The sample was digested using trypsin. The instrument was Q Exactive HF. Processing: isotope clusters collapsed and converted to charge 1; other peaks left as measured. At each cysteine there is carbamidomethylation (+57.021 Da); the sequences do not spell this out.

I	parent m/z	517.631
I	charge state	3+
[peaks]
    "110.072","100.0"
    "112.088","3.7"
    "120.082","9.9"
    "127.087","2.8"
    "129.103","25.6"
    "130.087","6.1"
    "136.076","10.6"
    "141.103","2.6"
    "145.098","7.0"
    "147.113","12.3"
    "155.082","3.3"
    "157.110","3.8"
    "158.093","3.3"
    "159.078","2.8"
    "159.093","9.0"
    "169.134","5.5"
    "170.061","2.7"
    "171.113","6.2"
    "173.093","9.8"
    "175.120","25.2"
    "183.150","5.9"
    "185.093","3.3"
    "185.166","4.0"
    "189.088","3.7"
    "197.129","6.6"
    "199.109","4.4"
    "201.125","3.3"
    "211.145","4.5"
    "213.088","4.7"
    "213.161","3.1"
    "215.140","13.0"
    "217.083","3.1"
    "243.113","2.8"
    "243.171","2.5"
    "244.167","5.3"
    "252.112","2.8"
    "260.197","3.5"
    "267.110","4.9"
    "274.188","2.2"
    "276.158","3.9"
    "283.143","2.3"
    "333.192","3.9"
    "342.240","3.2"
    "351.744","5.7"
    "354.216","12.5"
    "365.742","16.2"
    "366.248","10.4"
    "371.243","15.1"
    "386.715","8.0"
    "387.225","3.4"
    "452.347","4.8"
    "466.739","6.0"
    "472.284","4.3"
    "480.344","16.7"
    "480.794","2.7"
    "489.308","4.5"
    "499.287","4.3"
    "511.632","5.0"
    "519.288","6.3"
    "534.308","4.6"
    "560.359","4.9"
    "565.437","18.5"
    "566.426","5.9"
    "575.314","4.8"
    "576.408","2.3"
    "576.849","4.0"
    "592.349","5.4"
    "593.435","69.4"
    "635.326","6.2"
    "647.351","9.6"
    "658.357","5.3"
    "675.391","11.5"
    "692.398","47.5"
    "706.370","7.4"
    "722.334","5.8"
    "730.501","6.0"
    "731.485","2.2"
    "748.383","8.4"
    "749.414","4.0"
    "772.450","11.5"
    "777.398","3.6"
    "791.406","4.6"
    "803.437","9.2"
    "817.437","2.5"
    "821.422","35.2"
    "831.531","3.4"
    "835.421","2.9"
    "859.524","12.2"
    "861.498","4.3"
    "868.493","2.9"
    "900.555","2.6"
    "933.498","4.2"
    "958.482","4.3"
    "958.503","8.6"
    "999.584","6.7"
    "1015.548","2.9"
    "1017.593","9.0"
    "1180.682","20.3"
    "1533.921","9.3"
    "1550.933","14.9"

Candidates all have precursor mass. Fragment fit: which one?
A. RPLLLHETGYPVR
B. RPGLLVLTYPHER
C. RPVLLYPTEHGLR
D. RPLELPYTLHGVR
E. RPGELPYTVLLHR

Candidate A, RPLLLHETGYPVR.

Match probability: 0.99
Fragment assignments:
110.072,Imm-H
821.422,y7
175.120,y1
365.742,b6++
371.243,y3
354.216,y3-NH3
859.524,b7
136.076,Imm-Y
1017.593,b9
999.584,b9-H2O
511.632,p-H2O+++
534.308,y4
958.482,y8
157.110,y1-H2O
112.088,Imm-R-NH3
831.531,a7
158.093,y1-NH3
480.794,b8++
274.188,y2